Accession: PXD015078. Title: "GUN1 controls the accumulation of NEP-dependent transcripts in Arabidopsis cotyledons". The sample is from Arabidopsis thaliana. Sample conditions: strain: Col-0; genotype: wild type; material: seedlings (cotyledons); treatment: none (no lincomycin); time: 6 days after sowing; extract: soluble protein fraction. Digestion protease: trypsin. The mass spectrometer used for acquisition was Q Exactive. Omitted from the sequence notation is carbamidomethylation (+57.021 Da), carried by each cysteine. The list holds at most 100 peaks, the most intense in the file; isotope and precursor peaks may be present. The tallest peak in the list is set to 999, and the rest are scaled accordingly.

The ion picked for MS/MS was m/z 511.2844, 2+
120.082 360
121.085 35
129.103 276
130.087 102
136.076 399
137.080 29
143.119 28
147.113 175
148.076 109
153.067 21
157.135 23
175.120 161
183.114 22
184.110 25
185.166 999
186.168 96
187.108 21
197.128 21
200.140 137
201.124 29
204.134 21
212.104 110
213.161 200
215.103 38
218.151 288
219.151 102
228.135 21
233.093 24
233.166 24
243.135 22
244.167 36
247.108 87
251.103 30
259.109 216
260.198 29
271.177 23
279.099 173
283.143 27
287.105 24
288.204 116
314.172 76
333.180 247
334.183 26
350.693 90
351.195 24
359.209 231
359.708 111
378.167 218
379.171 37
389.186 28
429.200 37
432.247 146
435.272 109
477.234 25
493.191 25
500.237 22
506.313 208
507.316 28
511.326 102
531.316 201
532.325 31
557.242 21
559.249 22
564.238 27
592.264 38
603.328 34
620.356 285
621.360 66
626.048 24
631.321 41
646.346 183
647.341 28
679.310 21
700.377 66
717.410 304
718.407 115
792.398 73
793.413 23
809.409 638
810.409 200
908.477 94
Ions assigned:
147.11,y1
218.15,y2
333.18,y3
432.25,y4
531.32,y5
646.35,y6
809.41,y7
908.48,y8
213.16,b2
129.10,y1-H2O
130.09,y1-NH3
200.14,y2-H2O
201.12,y2-NH3
185.17,a2
187.11,int. DV-CO
215.10,int. DV
251.10,int. YD-CO
279.10,int. YD
314.17,int. DVV
378.17,int. VYD
429.20,int. DVVD
477.23,int. VYDV
136.08,immonium Y
137.08,immonium Y isotope
186.17,a2 isotope
334.18,y3 isotope
379.17,int. VYD isotope
810.41,y7 isotope
ID: LVYDVVDAK (firm, 99%)
Calculated monoisotopic mass: 1020.5492 Da
Error: +5.0 ppm
Intensity explained: 57%
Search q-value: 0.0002
Neutral mass: 1020.554 Da
Residues whose order the peaks leave open: none